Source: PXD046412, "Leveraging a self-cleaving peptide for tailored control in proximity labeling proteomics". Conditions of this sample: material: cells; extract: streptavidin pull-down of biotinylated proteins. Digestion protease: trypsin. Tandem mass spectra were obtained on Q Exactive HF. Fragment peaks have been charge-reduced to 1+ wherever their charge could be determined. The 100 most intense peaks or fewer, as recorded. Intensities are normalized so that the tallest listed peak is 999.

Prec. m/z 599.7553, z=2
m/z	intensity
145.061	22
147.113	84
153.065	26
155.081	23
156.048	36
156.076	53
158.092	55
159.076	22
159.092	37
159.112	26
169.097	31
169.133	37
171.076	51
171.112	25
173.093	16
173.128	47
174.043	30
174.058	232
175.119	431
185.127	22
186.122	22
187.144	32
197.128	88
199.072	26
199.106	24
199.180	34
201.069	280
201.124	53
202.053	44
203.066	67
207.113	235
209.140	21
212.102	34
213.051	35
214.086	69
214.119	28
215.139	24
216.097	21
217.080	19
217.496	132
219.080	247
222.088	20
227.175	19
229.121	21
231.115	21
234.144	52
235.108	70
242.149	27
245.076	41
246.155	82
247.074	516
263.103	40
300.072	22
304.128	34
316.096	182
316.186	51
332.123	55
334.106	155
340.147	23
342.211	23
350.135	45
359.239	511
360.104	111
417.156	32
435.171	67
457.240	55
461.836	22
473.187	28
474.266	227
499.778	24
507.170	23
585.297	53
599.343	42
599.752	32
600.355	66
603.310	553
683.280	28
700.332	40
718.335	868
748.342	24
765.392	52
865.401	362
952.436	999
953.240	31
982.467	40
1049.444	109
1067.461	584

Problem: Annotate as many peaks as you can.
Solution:
- 175.119: y1
- 246.155: y2
- 359.239: y3
- 474.266: y4
- 603.310: y5
- 718.335: y6
- 865.401: y7
- 952.436: y8
- 1067.461: y9
- 247.074: b2
- 334.106: b3
- 158.092: y1-NH3
- 342.211: y3-NH3
- 457.240: y4-NH3
- 585.297: y5-H2O
- 1049.444: y9-H2O
- 316.096: b3-H2O
- 219.080: a2
- 599.752: prec^2
- 185.127: internal-LA
- 203.066: internal-DS
- 207.113: internal-SF-CO
- 217.080: internal-DE-CO
- 235.108: internal-SF
- 245.076: internal-DE
- 263.103: internal-FD
- 332.123: internal-DSF-H2O
- 350.135: internal-DSF
- 360.104: internal-DED
- 473.187: internal-DEDL
- 507.170: internal-FDED

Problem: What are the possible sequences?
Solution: {"MDSFDEDLAR": "99%"}

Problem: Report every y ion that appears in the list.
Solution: y1, y2, y3, y4, y5, y6, y7, y8 and y9.

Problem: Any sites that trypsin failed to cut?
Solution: Missed sites: 0.